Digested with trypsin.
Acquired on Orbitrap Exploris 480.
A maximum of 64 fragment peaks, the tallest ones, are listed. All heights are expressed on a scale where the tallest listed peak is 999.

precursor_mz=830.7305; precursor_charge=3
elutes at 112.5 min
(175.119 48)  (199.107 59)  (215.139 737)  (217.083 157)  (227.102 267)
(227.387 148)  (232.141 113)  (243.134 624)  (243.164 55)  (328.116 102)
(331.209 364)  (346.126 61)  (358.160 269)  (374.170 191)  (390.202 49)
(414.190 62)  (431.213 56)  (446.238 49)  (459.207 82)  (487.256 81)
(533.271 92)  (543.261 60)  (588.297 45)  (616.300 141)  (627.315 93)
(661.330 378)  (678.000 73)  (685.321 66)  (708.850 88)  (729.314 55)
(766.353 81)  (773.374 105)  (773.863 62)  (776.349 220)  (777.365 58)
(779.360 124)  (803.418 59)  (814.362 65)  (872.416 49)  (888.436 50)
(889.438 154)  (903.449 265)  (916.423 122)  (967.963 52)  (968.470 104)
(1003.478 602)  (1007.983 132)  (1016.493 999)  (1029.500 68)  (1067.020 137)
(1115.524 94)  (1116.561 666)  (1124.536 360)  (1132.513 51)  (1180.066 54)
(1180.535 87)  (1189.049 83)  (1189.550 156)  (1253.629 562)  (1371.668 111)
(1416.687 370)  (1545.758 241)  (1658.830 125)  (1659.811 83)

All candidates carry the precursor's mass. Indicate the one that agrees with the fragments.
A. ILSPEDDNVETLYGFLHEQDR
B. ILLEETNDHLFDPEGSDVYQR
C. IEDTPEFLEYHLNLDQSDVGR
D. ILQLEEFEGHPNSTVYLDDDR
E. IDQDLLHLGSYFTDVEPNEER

Choice C, IEDTPEFLEYHLNLDQSDVGR. Ion types: b and y; matched: 3 for A, 4 for B, 26 for C, 3 for D and 4 for E.

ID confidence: 0.99
Fragment annotation: 1016.49 y17^2 | 215.14 a2 | 1116.56 y10 | 243.13 b2 | 1003.48 y9 | 1253.63 y11 | 661.33 y6 | 1416.69 y12 | 331.21 y3 | 1124.54 y19^2 | 358.16 b3 | 227.10 int PE | 903.45 y15^2 | 1545.76 y13 | 776.35 y7 | 374.17 int PEF | 217.08 int DT | 1189.55 y20^2+i | 889.44 y8 | 616.30 int PEFLE | 1067.02 y18^2 | 1007.98 y17-17^2 | 1658.83 y14 | 779.36 int PEFLEY | 232.14 y2 | 773.37 y13^2 | 968.47 y16^2+i | 328.12 int EDT-18 | 1115.52 y19-18^2 | 627.32 y11^2 | 533.27 y5 | 708.85 y12^2 | 1180.54 y20-17^2 | 1189.05 y20^2 | 459.21 b4 | 487.26 int PEFL | 814.36 b7-18 | 346.13 int EDT | 543.26 int LEYH | 199.11 int TP | 431.21 a4 | 1180.07 y20-18^2 | 967.96 y16^2 | 390.20 int EFL | 446.24 y4 | 872.42 y8-17 | 175.12 y1